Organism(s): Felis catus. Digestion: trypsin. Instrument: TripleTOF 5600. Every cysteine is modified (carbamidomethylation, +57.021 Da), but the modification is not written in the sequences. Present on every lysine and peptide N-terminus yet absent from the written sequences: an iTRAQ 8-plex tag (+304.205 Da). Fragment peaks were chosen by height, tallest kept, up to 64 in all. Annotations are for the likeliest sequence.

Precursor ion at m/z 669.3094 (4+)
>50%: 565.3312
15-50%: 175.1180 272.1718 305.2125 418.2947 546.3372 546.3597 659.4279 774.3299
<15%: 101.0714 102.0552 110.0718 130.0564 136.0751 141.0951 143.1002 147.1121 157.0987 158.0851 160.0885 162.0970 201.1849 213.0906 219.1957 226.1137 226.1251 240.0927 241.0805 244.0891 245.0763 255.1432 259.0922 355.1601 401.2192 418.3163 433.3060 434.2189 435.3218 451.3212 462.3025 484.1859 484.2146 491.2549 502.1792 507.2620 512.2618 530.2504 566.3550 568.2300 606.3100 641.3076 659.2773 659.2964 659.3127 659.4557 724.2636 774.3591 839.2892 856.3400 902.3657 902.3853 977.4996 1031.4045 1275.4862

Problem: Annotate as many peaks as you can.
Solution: 175.1180 y1 | 272.1718 y2 | 401.2192 y3 | 530.2504 y4 | 659.2964 y5 | 774.3299 y6 | 902.3853 y7 | 1275.4862 y10 | 418.2947 b1 | 546.3597 b2 | 659.4279 b3 | 255.1432 y2-NH3 | 355.1601 int PQE | 502.1792 int EEQD | 101.0714 imm(Q) | 102.0552 imm(E) | 305.2125 cleaved tag

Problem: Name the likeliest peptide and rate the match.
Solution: IQIPQEEEQDEEQDEEEPR (very strong)

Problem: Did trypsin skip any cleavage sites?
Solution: None were missed.

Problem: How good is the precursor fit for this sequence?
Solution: Theoretical m/z = 669.3122, thus error = -4.2 ppm.

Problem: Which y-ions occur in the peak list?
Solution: y1, y2, y3, y4, y5, y6, y7 and y10.

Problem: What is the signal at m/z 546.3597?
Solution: At m/z 546.3597 the ion is b2, which denotes the first 2 residues (IQ), charge 1+.